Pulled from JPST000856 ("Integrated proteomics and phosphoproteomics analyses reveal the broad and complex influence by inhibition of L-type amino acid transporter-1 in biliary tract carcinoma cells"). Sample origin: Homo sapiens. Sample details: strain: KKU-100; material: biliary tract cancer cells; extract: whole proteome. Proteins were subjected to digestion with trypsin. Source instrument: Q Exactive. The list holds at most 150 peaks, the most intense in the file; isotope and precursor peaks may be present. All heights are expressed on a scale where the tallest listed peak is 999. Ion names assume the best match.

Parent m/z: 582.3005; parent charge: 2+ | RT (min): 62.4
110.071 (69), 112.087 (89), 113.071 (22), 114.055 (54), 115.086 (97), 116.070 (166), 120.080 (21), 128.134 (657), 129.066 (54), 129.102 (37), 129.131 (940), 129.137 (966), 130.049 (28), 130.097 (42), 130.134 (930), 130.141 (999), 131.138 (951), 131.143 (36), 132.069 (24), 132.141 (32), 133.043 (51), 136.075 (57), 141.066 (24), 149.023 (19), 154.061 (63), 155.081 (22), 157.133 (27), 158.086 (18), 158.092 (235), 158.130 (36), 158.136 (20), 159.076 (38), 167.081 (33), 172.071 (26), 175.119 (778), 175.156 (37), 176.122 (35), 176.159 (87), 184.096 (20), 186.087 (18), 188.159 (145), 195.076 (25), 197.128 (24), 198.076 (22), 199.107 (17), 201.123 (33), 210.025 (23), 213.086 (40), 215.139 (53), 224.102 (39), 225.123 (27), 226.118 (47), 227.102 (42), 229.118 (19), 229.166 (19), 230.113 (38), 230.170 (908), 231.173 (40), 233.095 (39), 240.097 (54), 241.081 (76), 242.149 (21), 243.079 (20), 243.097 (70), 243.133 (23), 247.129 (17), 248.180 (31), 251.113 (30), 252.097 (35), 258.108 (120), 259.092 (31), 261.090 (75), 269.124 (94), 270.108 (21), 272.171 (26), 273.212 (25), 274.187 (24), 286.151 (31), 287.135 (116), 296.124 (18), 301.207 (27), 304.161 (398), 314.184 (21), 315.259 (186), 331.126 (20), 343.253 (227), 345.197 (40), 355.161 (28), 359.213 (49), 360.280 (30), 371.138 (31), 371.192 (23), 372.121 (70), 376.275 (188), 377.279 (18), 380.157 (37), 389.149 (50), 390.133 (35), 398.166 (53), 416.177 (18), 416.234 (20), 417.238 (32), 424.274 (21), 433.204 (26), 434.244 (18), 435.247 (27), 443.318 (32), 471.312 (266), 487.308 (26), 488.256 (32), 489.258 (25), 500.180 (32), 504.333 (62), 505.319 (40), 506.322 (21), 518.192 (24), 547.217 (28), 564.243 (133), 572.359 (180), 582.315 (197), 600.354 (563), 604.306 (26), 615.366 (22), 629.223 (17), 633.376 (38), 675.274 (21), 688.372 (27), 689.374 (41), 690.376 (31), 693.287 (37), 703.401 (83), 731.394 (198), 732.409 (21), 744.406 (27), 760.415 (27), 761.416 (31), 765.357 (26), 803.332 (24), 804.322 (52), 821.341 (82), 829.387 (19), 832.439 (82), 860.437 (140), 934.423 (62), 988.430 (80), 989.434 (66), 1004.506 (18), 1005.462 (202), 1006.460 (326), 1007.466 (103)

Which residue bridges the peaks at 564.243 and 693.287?
The gap is 129.044, which matches glutamate (E), residue mass 129.043.

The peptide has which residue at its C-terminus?
R = arginine.

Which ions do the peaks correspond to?
m/z 130.14: tag reporter
m/z 129.14: tag reporter
m/z 131.14: tag reporter
m/z 129.13: tag reporter
m/z 130.13: tag reporter
m/z 230.17: intact tag
m/z 175.12: y1
m/z 128.13: tag reporter
m/z 600.35: b3
m/z 304.16: y2
m/z 471.31: b2
m/z 158.09: y1-NH3
m/z 343.25: b1
m/z 731.39: b4
m/z 315.26: a1
m/z 572.36: a3
m/z 860.44: b5
m/z 564.24: y4
m/z 258.11: QE internal
m/z 287.14: y2-NH3
m/z 112.09: imm R-NH3
m/z 703.40: a4
m/z 832.44: a5
m/z 821.34: y6
m/z 241.08: EE-H2O internal
m/z 261.09: EM internal
m/z 372.12: EME-H2O internal
m/z 240.10: QE-H2O internal
m/z 804.32: y6-NH3
m/z 389.15: QEM internal
m/z 231.17: intact tag M+1
m/z 233.10: EM-CO internal
m/z 230.11: QE-CO internal
m/z 693.29: y5
m/z 131.14: tag reporter
m/z 390.13: EME internal
m/z 176.12: y1 M+1
m/z 132.14: tag reporter M+1
m/z 443.32: a2
m/z 371.14: QEM-H2O internal
m/z 259.09: EE internal
m/z 286.15: y2-H2O
m/z 547.22: y4-NH3
m/z 433.20: y3
m/z 803.33: y6-H2O
m/z 518.19: QEME internal
m/z 675.27: y5-H2O
m/z 243.08: EM-H2O internal
m/z 416.18: y3-NH3

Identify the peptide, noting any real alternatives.
(+229.16)-IQEMEER [0.99]

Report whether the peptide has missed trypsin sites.
Zero.

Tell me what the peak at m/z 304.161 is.
m/z 304.161 represents y2, namely the last 2 residues (ER), charge 1+.

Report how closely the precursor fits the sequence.
Since the calculated m/z is 582.3000, the error works out to +0.8 ppm.

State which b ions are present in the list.
b1, b2, b3, b4 and b5.